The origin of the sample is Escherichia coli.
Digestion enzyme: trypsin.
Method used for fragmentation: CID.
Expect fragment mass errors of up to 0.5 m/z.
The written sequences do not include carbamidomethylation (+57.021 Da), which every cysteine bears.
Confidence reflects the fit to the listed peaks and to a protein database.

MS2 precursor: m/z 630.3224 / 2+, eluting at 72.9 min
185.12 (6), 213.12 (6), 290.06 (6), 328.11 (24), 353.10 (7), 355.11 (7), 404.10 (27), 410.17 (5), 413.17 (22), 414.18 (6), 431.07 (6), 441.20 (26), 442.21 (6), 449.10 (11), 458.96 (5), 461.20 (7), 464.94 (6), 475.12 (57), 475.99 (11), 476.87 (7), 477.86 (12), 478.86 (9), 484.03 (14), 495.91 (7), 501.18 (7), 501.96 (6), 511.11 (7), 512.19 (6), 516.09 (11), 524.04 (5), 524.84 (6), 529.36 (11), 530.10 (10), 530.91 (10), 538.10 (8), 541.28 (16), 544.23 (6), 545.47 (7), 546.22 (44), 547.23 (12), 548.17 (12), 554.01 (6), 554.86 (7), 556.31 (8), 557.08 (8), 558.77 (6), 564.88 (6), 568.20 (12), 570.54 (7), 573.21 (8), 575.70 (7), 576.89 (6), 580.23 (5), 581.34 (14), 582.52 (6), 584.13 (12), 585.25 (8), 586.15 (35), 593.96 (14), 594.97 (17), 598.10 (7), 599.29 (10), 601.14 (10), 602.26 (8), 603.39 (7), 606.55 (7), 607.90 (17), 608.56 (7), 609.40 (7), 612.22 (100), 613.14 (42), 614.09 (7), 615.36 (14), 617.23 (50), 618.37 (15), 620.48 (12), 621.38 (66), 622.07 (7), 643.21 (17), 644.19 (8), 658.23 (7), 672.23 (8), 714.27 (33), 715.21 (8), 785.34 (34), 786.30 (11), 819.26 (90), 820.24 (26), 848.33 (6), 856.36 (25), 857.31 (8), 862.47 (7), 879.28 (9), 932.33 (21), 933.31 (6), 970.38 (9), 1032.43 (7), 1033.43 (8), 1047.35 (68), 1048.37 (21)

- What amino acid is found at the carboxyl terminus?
  R = arginine.

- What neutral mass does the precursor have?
  1258.630 Da, found by subtracting 1.00728 from the m/z and multiplying the difference by 2.

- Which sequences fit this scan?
  VIDIW[Oxidation]AAANDR
Certainty: 0.90

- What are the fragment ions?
  819.26 y7
1047.35 y9
621.38 p-H2O^2
475.12 y4
617.23 y6
546.22 y5
785.34 b7
714.27 b6
404.10 y3
441.20 b4
820.24 y7 iso1
856.36 b8
328.11 b3
413.17 a4
932.33 y8
1048.37 y9 iso1
643.21 b5
618.37 y6 iso1
547.23 y5 iso1
475.99 y4 iso1
786.30 b7 iso1
970.38 b9
715.21 b6 iso1
644.19 b5 iso1
857.31 b8 iso1
933.31 y8 iso1
442.21 b4 iso1
290.06 y2
185.12 a2
213.12 b2
410.17 y7^2

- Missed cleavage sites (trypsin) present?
  None.

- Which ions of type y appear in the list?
  y2, y3, y4, y5, y6, y7, y8 and y9.